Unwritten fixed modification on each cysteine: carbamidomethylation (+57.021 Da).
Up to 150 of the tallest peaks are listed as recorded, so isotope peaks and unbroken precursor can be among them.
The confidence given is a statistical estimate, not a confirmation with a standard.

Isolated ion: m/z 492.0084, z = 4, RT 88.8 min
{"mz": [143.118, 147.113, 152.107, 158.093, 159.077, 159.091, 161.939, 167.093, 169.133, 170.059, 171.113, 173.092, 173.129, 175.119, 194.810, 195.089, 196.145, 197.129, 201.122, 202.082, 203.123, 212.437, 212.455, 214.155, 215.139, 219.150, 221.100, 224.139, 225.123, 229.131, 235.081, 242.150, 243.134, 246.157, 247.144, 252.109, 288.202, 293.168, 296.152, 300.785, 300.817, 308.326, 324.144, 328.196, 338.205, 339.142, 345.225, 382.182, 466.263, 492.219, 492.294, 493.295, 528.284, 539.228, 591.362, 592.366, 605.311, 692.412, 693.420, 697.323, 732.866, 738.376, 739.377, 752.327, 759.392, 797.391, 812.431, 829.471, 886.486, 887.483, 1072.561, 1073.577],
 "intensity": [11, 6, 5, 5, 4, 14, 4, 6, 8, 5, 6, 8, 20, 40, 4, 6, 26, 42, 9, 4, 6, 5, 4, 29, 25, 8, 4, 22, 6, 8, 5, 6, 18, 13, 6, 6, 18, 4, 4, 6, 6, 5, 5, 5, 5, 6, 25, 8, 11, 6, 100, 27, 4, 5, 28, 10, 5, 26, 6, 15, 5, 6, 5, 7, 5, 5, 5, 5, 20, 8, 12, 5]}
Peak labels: y1 at 175.119 | y2 at 246.157 | y3 at 345.225 | y5 at 591.362 | y6 at 692.412 | y7 at 829.471 | y8 at 886.486 | y9 at 1072.561 | y10++ at 605.311 | b2 at 242.150 | y1-NH3 at 158.093 | y2-NH3 at 229.131 | y3-NH3 at 328.196 | y7-NH3 at 812.431 | y9-NH3++ at 528.284 | y13-NH3++ at 732.866 | y14-NH3++ at 797.391 | b2-H2O at 224.139 | b2-NH3 at 225.123 | b3-NH3 at 338.205 | b4-H2O at 466.263 | b7-H2O at 738.376 | a2 at 214.155 | int VA-CO at 143.118 | int AS at 159.077 | int GH-CO at 167.093 | int VA at 171.113 | int TV-CO at 173.129 | int GH at 195.089 | int TV at 201.122 | int SN at 202.082 | int LE-CO at 215.139 | int VF-CO at 219.150 | int LE at 243.134 | int VF at 247.144 | int NH at 252.109 | int HW-CO at 296.152 | int HW at 324.144 | int SNH at 339.142 | imm. W at 159.091 | y5 iso1 at 592.366 | y6 iso1 at 693.420 | b7-H2O iso1 at 739.377 | y8 iso1 at 887.483
Call: QLLEASNHWGHTVFVAR [firm]
PTMs: none; Monoisotopic mass: 1964.0017 Da; Matched intensity: 58%; Precursor neutral mass: 1964.004 Da

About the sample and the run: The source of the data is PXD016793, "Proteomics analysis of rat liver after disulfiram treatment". Biological source: Rattus norvegicus. Recorded for this sample: strain: Sprague-Dawley; material: liver; treatment: none (standard diet alone); dose: 0 mg/kg body weight; medium: standard diet; time: 12 weeks. Proteins were digested with trypsin. Which instrument and fragmentation? Q Exactive and HCD.